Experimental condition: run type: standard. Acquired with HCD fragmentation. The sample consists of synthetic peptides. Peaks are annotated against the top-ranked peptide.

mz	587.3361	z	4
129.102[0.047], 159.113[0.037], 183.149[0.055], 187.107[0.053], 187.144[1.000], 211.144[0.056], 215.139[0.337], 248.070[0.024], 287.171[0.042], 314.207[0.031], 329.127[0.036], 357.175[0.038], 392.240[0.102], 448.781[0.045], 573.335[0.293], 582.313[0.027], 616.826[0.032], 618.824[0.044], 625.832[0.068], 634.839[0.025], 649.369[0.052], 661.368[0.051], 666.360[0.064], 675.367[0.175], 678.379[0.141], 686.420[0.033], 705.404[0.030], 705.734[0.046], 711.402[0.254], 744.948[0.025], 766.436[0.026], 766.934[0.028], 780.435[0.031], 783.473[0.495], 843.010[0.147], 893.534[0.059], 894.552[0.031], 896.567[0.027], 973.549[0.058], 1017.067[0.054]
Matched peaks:
573.335	y5
287.171	y5++
686.420	y6
783.473	y7
392.240	y7++
448.781	y8++
744.948	y13++
843.010	y15++
893.534	y16++
973.549	y17++
649.369	y17+++
1017.067	y18++
678.379	y18+++
711.402	y19+++
215.139	b2
314.207	b3
187.144	a2
159.113	internal VS-CO
183.149	internal LP-CO
187.107	internal VS
211.144	internal LP
248.070	internal SC[Carbamidomethyl]
661.368	internal PVHLVD
Candidates, best first:
* TIVSC[Carbamidomethyl]TPVHLVDKLPLPSTLR (99%)
PTMs: carbamidomethylation on C5
Elemental formula: C105H180N28O30S
Monoisotopic mass: 2345.3141 Da
Precursor mass error: +0.5 ppm